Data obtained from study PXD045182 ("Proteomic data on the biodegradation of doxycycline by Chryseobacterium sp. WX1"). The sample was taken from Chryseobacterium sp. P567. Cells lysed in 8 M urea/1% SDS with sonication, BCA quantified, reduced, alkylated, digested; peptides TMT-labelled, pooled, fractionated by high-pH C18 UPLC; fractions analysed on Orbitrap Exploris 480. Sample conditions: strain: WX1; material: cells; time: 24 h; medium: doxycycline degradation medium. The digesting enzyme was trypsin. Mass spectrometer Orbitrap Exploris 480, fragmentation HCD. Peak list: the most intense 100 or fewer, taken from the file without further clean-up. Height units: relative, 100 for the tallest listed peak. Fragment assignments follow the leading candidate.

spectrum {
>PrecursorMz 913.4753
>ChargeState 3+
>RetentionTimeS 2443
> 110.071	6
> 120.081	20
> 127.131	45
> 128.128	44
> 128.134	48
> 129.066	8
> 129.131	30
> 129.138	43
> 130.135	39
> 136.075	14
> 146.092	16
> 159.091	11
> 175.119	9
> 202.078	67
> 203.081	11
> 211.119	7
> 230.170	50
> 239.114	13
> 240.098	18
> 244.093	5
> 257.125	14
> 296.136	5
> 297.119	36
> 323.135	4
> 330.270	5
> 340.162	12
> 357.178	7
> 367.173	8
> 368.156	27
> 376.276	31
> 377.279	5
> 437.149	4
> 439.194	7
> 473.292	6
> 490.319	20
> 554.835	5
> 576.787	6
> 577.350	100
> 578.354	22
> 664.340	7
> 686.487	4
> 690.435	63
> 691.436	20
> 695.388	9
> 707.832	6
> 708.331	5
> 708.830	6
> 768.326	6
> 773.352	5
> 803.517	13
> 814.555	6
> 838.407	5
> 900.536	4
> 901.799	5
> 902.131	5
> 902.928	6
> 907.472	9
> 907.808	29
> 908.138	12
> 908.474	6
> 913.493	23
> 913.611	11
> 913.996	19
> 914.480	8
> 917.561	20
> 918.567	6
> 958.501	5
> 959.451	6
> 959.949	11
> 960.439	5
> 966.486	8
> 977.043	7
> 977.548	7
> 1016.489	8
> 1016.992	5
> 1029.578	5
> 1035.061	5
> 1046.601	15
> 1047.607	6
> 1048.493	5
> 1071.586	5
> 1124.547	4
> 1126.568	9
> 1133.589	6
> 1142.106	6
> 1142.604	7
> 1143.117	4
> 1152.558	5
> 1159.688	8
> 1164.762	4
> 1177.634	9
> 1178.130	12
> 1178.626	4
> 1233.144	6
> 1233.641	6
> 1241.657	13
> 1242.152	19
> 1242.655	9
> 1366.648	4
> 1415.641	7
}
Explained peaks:
* 376.276 = y1 +K(tmt)
* 490.319 = y2 +N
* 577.350 = y3 +S
* 690.435 = y4 +I
* 803.517 = y5 +L
* 917.561 = y6 +N
* 1046.601 = y7 +E
* 1159.688 = y8 +L
* 977.043 = y12(2+)
* 1142.106 = y15(2+) +NTD
* 1177.634 = y16(2+) +A
* 1241.657 = y18(2+) +GA
* 257.125 = b2 +QQ
* 473.292 = y2-NH3
* 900.536 = y6-NH3
* 1029.578 = y7-NH3
* 1133.589 = y15-NH3(2+)
* 1233.144 = y18-NH3(2+)
* 239.114 = b2-H2O
* 240.098 = b2-NH3
* 296.136 = b3-H2O
* 297.119 = b3-NH3
* 367.173 = b4-H2O
* 368.156 = b4-NH3
* 439.194 = b5-NH3
* 768.326 = b8-H2O
* 1126.568 = b9-NH3
* 1415.641 = b11-NH3
* 707.832 = b11-H2O(2+)
* 838.407 = b13-NH3(2+)
* 902.928 = b14-NH3(2+)
* 959.451 = b15-H2O(2+)
* 959.949 = b15-NH3(2+)
* 1016.489 = b16-NH3(2+)
* 907.472 = parent-H2O(3+)
* 907.808 = parent-NH3(3+)
* 129.066 = internal GA
* 244.093 = internal EN
* 357.178 = internal LEN
* 437.149 = internal C(cam)EF
* 120.081 = imm. F
* 230.170 = cleaved tag
* 127.131 = reporter
* 128.128 = reporter
* 128.134 = reporter
* 129.131 = reporter
* 129.138 = reporter
* 130.135 = reporter
* 377.279 = y1 isotope
* 578.354 = y3 isotope
* 691.436 = y4 isotope
* 708.331 = b11-H2O(2+) isotope
* 708.830 = b11-H2O(2+) 2nd isotope
* 908.138 = parent-NH3(3+) isotope
* 908.474 = parent-NH3(3+) 2nd isotope
* 918.567 = y6 isotope
* 977.548 = y12(2+) isotope
* 1016.992 = b16-NH3(2+) isotope
* 1047.607 = y7 isotope
* 1142.604 = y15(2+) isotope
* 1178.130 = y16(2+) isotope
* 1178.626 = y16(2+) 2nd isotope
* 1233.641 = y18-NH3(2+) isotope
* 1242.152 = y18(2+) isotope
* 1242.655 = y18(2+) 2nd isotope
Rank 1: QQGAANTDK(tmt)C(cam)EFLENLISNK(tmt)
Probability: 99%
Not ruled out: nothing close
Mods: a TMT 6/10/11-plex tag on K9, carbamidomethylation on C10 and a TMT 6/10/11-plex tag on K20 | Formula: C111[13C]8H194N30[15N]2O39S | Theoretical neutral mass: 2737.4111 Da | Precursor error: -2.6 ppm | Intensity explained: 76% | Bonds covered: 12 of 19 | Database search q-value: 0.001 | Protein match: Peptidylprolyl isomerase (EU348_16520, A0A411DQT4) | Protein positions: 59-78 | Stretches of unproven order: G3-A4, N6-D8, K9-F12